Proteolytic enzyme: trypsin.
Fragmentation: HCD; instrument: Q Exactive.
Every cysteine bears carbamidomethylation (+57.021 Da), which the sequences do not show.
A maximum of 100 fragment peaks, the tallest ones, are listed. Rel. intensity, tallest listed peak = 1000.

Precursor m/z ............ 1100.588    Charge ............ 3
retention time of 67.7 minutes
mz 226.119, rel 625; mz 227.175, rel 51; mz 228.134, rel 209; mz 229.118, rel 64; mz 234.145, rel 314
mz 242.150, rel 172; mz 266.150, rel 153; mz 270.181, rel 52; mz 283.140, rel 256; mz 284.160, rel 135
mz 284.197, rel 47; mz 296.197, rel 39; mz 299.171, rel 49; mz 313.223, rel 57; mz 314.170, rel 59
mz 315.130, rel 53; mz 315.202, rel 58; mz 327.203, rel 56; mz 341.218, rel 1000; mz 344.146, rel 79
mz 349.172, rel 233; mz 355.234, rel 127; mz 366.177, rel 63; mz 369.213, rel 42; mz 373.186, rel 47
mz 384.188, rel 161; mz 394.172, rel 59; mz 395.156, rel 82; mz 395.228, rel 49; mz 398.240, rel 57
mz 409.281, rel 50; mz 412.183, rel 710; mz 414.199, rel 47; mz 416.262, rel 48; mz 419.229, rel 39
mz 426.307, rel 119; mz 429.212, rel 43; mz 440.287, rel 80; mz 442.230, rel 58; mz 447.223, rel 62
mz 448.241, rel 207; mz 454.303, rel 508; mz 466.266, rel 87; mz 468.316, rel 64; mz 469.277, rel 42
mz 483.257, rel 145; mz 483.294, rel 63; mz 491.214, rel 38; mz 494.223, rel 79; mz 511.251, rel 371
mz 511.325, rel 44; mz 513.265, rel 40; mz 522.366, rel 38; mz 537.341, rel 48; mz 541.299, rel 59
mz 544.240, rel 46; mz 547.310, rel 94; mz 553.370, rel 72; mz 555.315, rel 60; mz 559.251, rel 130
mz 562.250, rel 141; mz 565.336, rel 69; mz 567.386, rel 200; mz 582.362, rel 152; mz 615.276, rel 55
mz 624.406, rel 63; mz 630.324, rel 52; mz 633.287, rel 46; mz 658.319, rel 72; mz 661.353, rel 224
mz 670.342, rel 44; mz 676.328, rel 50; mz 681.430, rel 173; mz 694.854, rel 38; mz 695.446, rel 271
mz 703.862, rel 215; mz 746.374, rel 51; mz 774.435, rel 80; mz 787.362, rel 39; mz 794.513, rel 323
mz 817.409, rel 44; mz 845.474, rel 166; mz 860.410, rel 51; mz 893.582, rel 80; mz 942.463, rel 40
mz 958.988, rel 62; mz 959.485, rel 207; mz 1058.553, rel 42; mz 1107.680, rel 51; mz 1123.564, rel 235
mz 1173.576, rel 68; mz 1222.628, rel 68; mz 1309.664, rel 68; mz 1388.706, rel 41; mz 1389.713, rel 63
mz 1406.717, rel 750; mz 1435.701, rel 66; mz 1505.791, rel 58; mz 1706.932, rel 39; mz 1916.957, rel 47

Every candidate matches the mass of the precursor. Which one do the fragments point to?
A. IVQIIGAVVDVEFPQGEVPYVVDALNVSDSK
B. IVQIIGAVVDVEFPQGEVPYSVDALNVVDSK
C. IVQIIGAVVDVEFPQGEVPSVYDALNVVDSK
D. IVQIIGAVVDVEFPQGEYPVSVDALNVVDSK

Best fit: C

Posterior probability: 0.98
Peak labels: b3 at 341.218, y13 at 1406.717, internal PQGE at 412.183, internal PQ at 226.119, b4 at 454.303, internal PQGEV at 511.251, b8 at 794.513, y2 at 234.145, b7 at 695.446, internal PQG at 283.140, y10 at 1123.564, y3 at 349.172, y6 at 661.353, y13²⁺ at 703.862, internal VQ at 228.134, y4 at 448.241, b5 at 567.386, internal QI at 242.150, y8 at 845.474, internal VPS-H2O at 266.150, internal PSVYD at 562.250, internal VPS at 284.160, internal QII at 355.234, a4 at 426.307, y5 at 547.310, y7 at 774.435, b9 at 893.582, internal DVE at 344.146, y12 at 1309.664, y11 at 1222.628, internal VE at 229.118, y13-H2O 13C at 1389.713, b6 at 624.406, y18²⁺ at 958.988, internal PSVY at 447.223, internal VVD at 314.170, y14 at 1505.791, internal ALNV at 398.240, a3 at 313.223, internal LNV at 327.203, internal QGE at 315.130, internal AVV at 270.181, internal II at 227.175, b11 at 1107.680, internal ALN at 299.171, internal IIG at 284.197, y18 at 1916.957, internal QGEV at 414.199, internal FPQ at 373.186, internal PSVYDA at 633.287, y13-H2O at 1388.706, y13-H2O²⁺ at 694.854, internal DVEF at 491.214